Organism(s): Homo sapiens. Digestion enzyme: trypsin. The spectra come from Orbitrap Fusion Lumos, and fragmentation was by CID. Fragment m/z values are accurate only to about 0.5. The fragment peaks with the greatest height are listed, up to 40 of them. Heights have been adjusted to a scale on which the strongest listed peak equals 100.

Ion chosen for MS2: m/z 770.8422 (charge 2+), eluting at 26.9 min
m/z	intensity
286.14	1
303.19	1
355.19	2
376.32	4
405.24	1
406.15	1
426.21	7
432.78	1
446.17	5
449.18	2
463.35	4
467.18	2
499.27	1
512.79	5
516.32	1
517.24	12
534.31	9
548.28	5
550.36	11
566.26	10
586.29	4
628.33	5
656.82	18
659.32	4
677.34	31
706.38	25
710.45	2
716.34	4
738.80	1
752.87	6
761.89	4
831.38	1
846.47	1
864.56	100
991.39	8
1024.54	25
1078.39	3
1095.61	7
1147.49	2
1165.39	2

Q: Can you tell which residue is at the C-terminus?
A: It is lysine (K).

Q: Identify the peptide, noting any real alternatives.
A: [+42.0106]-SVGC[+57.0215]AC[+57.0215]PGC[+57.0215]SSK[+229.1629] (99%)

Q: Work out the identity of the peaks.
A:
b3	286.14
y1	376.32
b4	446.17
y2	463.35
b5-H2O	499.27
y7(2+)	512.79
b5	517.24
y8(2+)	548.28
y3	550.36
y9(2+)	628.33
y10(2+)	656.82
b6-H2O	659.32
b6	677.34
y11(2+)	706.38
y4	710.45
parent-H2O(2+)	761.89
b8	831.38
y6-H2O	846.47
y6	864.56
b9	991.39
y7	1024.54
b10	1078.39
y8	1095.61
b11-H2O	1147.49

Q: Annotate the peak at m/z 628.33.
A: The ion y9(2+) gives the peak at m/z 628.33; it corresponds to the last 9 residues (CACPGCSSK), charge 2+.

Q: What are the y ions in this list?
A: y1, y2, y3, y4, y6, y7, y8, y9, y10 and y11.

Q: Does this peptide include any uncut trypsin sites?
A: Missed sites: 0.